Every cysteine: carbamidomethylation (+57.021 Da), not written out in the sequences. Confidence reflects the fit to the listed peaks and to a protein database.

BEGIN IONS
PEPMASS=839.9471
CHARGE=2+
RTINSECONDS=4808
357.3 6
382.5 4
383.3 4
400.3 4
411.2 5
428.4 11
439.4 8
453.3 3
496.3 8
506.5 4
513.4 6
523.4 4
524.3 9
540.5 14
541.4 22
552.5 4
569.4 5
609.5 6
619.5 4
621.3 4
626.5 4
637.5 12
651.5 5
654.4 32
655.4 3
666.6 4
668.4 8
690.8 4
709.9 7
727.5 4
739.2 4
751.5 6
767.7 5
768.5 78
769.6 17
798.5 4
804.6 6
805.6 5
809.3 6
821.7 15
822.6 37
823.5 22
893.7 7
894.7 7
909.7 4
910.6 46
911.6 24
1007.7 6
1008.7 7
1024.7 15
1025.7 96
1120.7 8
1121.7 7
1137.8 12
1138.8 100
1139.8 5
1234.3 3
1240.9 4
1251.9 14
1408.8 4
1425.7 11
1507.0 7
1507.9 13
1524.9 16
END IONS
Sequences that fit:
1) LANEILDAANNTGGAVK[+8.0142]	99%
Molecular formula: C64[13C]6H119N19[15N]2O26
Theoretical neutral mass: 1677.8777 Da
Precursor error: +1.2 ppm
Intensity explained: 74%
Bond coverage: 11 of 16
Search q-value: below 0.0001
From protein: Small ribosomal subunit protein uS7 (rpsG, A6QEJ8)
Residues the ladder does not order: L1-E4, G14-A15
Fragment ions:
ion	m/z
y4	382.5
a4	400.3
b4-NH3	411.2
b4	428.4
y5	439.4
b5-NH3	524.3
y6	540.5
b5	541.4
b6-NH3 or y7-NH3	637.5
y7	654.4
y7 M+1	655.4
y8	768.5
b7	769.6
b8-H2O	822.6
b8-H2O M+1	823.5
y10	910.6
b9	911.6
y11	1025.7
y12-H2O	1120.7
y12	1138.8
b12	1240.9
y13	1251.9
b15-NH3	1408.8
b15	1425.7
b16-H2O	1507.0
b16-NH3	1507.9
b16	1524.9

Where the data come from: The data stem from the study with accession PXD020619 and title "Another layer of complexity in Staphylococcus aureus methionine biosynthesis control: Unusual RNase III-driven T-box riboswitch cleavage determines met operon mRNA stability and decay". Species sampled: Staphylococcus aureus subsp. aureus str. Newman. Proteolysis: trypsin. Precursor fragmentation: CID. Fragment masses are of low resolution, good to about 0.5 m/z.